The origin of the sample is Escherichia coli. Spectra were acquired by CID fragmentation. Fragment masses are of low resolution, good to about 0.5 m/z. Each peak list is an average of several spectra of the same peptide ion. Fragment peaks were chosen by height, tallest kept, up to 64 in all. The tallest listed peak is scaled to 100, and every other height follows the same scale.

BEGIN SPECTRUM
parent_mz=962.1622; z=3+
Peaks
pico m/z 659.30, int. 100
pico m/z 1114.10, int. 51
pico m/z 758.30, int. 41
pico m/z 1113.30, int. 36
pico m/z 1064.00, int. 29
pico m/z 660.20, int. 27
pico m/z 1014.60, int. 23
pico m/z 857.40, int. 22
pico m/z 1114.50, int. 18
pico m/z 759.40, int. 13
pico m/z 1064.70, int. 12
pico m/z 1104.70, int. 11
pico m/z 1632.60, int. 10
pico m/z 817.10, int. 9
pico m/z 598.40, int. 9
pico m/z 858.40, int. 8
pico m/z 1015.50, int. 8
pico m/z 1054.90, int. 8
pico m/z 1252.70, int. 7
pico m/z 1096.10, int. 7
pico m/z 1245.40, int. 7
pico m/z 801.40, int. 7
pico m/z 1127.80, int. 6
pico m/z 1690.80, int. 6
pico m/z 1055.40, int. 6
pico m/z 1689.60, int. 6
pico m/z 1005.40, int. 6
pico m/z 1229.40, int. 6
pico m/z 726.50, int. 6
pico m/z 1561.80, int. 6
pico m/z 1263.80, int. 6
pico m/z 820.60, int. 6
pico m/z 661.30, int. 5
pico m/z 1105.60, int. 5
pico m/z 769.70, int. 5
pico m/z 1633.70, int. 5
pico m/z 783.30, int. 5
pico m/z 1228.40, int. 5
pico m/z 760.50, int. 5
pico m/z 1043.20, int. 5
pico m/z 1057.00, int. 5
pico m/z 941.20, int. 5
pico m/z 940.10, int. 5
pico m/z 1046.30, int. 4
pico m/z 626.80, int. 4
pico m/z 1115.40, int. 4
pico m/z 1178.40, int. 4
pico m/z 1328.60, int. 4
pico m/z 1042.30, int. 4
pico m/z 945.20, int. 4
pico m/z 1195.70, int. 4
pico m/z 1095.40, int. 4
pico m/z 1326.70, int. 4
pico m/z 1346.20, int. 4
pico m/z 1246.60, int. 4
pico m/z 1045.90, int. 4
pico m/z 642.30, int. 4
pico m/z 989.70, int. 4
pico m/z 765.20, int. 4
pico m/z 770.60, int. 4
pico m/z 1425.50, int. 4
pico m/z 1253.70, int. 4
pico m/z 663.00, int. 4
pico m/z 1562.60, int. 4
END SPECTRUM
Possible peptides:
* VTVETTGIDSEITSQAGPQLVVPAMNAR (confidence 99%)
Mods: none
Protein match: Malate synthase G (glcB, P37330)
Protein positions: 98-125
Order taken from the database: V1-I8, D9-I12, T13-S14, P18-L20, P23-R28
Fragment annotation: 598.40 = y11^2, 626.80 = y12^2, 659.30 = y6, 660.20 = y6 13C, 726.50 = y14^2, 758.30 = y7, 759.40 = y7 13C, 801.40 = b8, 817.10 = b16^2, 820.60 = y16^2, 857.40 = y8, 858.40 = y8 13C, 1005.40 = b20-H2O^2, 1014.60 = b20^2, 1064.00 = b21^2, 1104.70 = b22-H2O^2, 1113.30 = b22^2, 1195.70 = y11, 1252.70 = y12, 1253.70 = y12 13C, 1328.60 = b13-H2O, 1561.80 = b15, 1632.60 = b16, 1633.70 = b16 13C